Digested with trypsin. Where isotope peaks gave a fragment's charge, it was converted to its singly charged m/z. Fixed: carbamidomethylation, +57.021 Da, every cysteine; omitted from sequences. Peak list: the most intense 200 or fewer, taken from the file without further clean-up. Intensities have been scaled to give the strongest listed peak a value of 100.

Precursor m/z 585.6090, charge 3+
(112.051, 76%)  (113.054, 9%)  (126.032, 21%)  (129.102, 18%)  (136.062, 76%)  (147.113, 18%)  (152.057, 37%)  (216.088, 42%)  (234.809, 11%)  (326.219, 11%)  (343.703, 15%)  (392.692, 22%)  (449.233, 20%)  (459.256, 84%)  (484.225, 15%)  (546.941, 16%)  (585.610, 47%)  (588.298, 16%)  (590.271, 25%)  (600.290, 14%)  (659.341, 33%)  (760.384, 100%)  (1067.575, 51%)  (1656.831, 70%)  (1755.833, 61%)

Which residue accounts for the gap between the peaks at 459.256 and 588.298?
Measured gap 129.042 versus residue mass 129.043: a match to glutamate (E).

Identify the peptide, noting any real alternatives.
KKS[+79.9663]PS[+79.9663]PPLTAEPSQK
Conf.: 99%

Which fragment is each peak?
760.384 y7
459.256 y4
1067.575 y10
585.610 precursor+++
659.341 y6
590.271 b5-H3PO4
392.692 b7-H3PO4++
449.233 b8-H3PO4++
147.113 y1
129.102 b2++
588.298 y5
326.219 b3-H3PO4

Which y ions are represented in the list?
y1, y4, y5, y6, y7 and y10.

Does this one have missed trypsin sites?
n = 2; after K1 and K2.

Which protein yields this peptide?
AAA+ ATPase domain-containing protein (A0A913XAQ5), residues 96 to 110.